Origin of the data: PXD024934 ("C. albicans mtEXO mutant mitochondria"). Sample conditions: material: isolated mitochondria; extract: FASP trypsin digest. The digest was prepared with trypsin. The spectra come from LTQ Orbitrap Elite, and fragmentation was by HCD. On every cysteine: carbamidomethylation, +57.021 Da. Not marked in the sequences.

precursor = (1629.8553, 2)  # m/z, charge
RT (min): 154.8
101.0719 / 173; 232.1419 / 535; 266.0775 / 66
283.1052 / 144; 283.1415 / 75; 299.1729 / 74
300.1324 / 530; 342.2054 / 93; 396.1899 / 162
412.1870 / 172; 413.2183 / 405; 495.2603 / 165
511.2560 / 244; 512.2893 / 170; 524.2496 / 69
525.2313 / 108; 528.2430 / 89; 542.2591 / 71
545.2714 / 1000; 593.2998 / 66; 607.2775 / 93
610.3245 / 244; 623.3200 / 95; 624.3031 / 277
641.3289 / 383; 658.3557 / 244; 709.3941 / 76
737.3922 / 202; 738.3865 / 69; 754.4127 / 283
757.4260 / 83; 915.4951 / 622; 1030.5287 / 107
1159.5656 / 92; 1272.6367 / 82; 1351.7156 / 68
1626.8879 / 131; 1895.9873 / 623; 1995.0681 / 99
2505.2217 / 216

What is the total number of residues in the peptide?
Length: 31 residues.

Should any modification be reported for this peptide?
Nope.

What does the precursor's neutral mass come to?
By the relation M = (m/z − 1.00728) × 2, M is 3257.696 Da.

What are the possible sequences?
1. NGQLVEIPANEVVPGDILQLEDGTVIPTDGR [0.99]

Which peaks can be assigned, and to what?
ion	m/z
y2	232.1419
y5	545.2714
y6	658.3557
y7	757.4260
y9	915.4951
y10	1030.5287
y11	1159.5656
y15	1626.8879
y18	1895.9873
y19	1995.0681
b3	300.1324
b4	413.2183
b5	512.2893
b6	641.3289
b7	754.4127
y5-NH3	528.2430
b3-NH3	283.1052
b4-NH3	396.1899
b5-NH3	495.2603
b6-H2O	623.3200
b6-NH3	624.3031
b7-NH3	737.3922
internal PAN	283.1415
internal GQL	299.1729
internal LVE	342.2054
internal PANE	412.1870
internal PANEV	511.2560
internal PANEVV	610.3245
imm. Q	101.0719

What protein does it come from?
Plasma membrane ATPase 1 (PMA1, P28877), residues 162 to 192 (not unique: other genes encoding it, 1).

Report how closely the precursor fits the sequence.
Referenced to the computed m/z of 1629.8463, the error is +5.6 ppm.

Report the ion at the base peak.
m/z 545.2714 corresponds to y5, i.e. the last 5 residues (PTDGR), charge 1+.